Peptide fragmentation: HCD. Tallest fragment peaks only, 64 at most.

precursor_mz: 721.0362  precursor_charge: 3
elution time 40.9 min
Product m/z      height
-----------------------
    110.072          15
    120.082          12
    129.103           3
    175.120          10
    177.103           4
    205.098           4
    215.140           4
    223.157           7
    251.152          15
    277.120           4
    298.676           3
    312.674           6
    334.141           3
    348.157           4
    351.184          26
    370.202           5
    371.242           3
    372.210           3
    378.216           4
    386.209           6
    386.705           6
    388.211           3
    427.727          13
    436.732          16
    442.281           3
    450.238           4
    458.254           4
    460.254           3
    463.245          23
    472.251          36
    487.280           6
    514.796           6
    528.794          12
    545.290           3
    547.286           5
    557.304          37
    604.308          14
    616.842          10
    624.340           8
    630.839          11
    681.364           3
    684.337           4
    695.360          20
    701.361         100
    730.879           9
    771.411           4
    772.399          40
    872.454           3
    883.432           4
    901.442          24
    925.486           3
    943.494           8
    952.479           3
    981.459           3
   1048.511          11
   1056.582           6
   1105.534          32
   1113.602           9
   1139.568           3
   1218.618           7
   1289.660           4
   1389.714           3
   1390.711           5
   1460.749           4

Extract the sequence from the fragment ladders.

Charge 3+ and m/z 721.0362 put the neutral mass of the precursor at 2160.087 Da.

y ladder as read from the C-terminus, with water plus a proton (19.018) as the base:
y1 175.120: +156.102 = R
y ion 460.254: +285.134 = possibly E + R, or V + W (order not shown)
y ion 547.286: +87.032 = S
y ion 604.308: +57.022 = G
y ion 701.361: +97.053 = P
y ion 772.399: +71.038 = A
y ion 901.442: +129.043 = E
y ion 1048.511: +147.069 = F
y ion 1105.534: +57.023 = G
y ion 1218.618: +113.084 = L/I
y ion 1289.660: +71.042 = A
y ion 1390.711: +101.051 = T
Last y -> MH+ (whole peptide): 770.38 = an open gap

Here is the b series, read from the N-terminus and starting from a proton (1.007):
b2 251.152: +250.145 = possibly H + L/I (order not shown)
b3 388.211: +137.059 = H
b4 487.280: +99.069 = V
b5 624.340: +137.060 = H
b6 771.411: +147.071 = F
b7 872.454: +101.043 = T
b8 943.494: +71.040 = A
b9 1056.582: +113.088 = L/I
b10 1113.602: +57.020 = G
b12 1389.714: +276.112 = possibly E + F (order not shown)
b13 1460.749: +71.035 = A

These singly charged ions give only part of the sequence: <250.145>HVHFTALGFEAPGS<285.134>R. Any L could be I.

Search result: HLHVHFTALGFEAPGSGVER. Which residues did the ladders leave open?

- HL: calculated 250.143, observed 250.145
- GVE: calculated 285.132, observed 285.134
Peptide mass: 2160.086 Da (calculated).

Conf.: 99%
Peak annotations: 175.120 (y1+), 460.254 (y4+), 547.286 (y5+), 604.308 (y6+), 701.361 (y7+), 351.184 (y7++), 772.399 (y8+), 386.705 (y8++), 901.442 (y9+), 1048.511 (y10+), 1105.534 (y11+), 1218.618 (y12+), 1289.660 (y13+), 1390.711 (y14+), 251.152 (b2+), 388.211 (b3+), 487.280 (b4+), 624.340 (b5+), 312.674 (b5++), 771.411 (b6+), 386.209 (b6++), 872.454 (b7+), 436.732 (b7++), 943.494 (b8+), 472.251 (b8++), 1056.582 (b9+), 528.794 (b9++), 1113.602 (b10+), 557.304 (b10++), 630.839 (b11++), 1389.714 (b12+), 695.360 (b12++), 1460.749 (b13+), 730.879 (b13++), 684.337 (y7-NH3+), 883.432 (y9-H2O+), 370.202 (b3-H2O+), 427.727 (b7-H2O++), 925.486 (b8-H2O+), 463.245 (b8-H2O++), 223.157 (a2+), 177.103 (int GF-CO), 205.098 (int GF), 277.120 (int FE), 334.141 (int GFE), 348.157 (int FEA), 110.072 (Imm-H), 120.082 (Imm-F)